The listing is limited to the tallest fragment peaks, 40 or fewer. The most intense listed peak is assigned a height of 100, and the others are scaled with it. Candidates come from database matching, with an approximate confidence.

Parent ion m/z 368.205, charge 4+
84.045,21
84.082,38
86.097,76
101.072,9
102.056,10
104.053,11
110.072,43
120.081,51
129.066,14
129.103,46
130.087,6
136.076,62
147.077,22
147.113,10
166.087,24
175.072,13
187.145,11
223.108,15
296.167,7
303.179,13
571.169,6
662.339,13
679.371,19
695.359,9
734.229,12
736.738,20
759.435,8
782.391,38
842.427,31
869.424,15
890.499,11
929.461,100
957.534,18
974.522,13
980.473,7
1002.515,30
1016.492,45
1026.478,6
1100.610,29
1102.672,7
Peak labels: 84.045 is imm(E-H2O), 84.082 is imm(K-NH3), 86.097 is imm(L/I), 101.072 is imm(Q), 102.056 is imm(E), 104.053 is imm(M), 110.072 is imm(H), 129.103 is y1-H2O, 130.087 is y1-NH3, 147.113 is y1, 662.339 is b11^2+, 974.522 is a8, 1002.515 is b8
Proposed sequence: RRMETISQHIAK
Confidence in the match: 60%
Other candidates: another sequence or form, 40%
Precursor neutral mass: 1468.791 Da

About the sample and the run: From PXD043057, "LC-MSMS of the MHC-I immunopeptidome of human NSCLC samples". The analysed material came from Homo sapiens. The experiment did not involve protease digestion of the sample. The peptides were measured on orbitrap.